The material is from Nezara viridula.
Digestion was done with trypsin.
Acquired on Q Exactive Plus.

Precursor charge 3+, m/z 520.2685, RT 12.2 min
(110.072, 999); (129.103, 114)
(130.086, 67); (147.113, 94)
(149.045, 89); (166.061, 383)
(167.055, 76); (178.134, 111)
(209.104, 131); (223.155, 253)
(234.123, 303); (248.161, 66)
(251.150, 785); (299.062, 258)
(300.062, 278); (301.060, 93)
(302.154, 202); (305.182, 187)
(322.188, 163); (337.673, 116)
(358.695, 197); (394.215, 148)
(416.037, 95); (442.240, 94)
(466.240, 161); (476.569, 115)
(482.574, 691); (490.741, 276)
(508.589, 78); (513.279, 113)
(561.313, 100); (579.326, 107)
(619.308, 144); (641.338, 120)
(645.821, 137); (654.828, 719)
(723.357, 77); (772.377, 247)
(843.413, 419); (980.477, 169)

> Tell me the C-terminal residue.
K, that is, lysine.

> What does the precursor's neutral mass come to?
1557.784 Da, the result of (m/z minus 1.00728) times 3.

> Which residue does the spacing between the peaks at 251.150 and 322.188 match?
It works out to 71.038, which fits alanine (A) (residue mass 71.037).

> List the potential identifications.
LHAASVHAMQAHGTK 99%

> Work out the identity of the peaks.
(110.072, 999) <H immonium>; (129.103, 114) <y1-H2O>
(130.086, 67) <y1-NH3>; (147.113, 94) <y1>
(149.045, 89) <none>; (166.061, 383) <none>
(167.055, 76) <none>; (178.134, 111) <none>
(209.104, 131) <HA internal>; (223.155, 253) <a2>
(234.123, 303) <none>; (248.161, 66) <y2>
(251.150, 785) <b2>; (299.062, 258) <none>
(300.062, 278) <none>; (301.060, 93) <none>
(302.154, 202) <none>; (305.182, 187) <y3>
(322.188, 163) <b3>; (337.673, 116) <none>
(358.695, 197) <b7++>; (394.215, 148) <b8++>
(416.037, 95) <none>; (442.240, 94) <y4>
(466.240, 161) <none>; (476.569, 115) <none>
(482.574, 691) <y14+++>; (490.741, 276) <y9++>
(508.589, 78) <none>; (513.279, 113) <y5>
(561.313, 100) <b6-H2O>; (579.326, 107) <b6>
(619.308, 144) <y12++>; (641.338, 120) <y6>
(645.821, 137) <y13-H2O++>; (654.828, 719) <y13++>
(723.357, 77) <y14++>; (772.377, 247) <y7>
(843.413, 419) <y8>; (980.477, 169) <y9>